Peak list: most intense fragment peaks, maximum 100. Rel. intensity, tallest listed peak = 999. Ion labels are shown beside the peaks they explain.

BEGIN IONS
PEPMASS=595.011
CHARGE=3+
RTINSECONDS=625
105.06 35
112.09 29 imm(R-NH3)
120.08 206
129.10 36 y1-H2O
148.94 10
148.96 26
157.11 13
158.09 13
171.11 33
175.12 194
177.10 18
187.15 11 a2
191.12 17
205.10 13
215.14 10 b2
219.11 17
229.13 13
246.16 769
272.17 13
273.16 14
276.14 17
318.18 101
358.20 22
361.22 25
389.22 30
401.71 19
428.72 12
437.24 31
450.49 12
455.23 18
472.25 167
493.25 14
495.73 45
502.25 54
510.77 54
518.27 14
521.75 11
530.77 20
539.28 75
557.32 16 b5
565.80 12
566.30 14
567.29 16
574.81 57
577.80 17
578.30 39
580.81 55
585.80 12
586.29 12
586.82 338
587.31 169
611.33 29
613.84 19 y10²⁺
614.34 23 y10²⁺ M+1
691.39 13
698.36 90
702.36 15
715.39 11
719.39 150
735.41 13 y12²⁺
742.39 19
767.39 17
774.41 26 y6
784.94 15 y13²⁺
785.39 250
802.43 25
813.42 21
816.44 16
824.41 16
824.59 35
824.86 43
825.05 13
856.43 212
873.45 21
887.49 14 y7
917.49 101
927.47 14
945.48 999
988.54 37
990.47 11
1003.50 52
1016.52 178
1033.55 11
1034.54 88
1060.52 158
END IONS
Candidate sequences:
* LTVKDPNKIDENRLK 90%
Formula: C77H135N23O25
Share of listed intensity explained: 4%
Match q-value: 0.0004
Protein: PTS system N-acetylglucosamine-specific EIICB component (DEACI_2004, A0A8S0WPX7)
Residues: 414-428
Protein's organism: Acididesulfobacillus acetoxydans
Measured neutral mass: 1782.011 Da

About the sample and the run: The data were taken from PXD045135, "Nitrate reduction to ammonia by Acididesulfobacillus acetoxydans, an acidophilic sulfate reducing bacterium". Species: Acididesulfobacillus acetoxydans. Protein cleavage by trypsin. Fragmentation was carried out by HCD, with Orbitrap Exploris 480 as the instrument.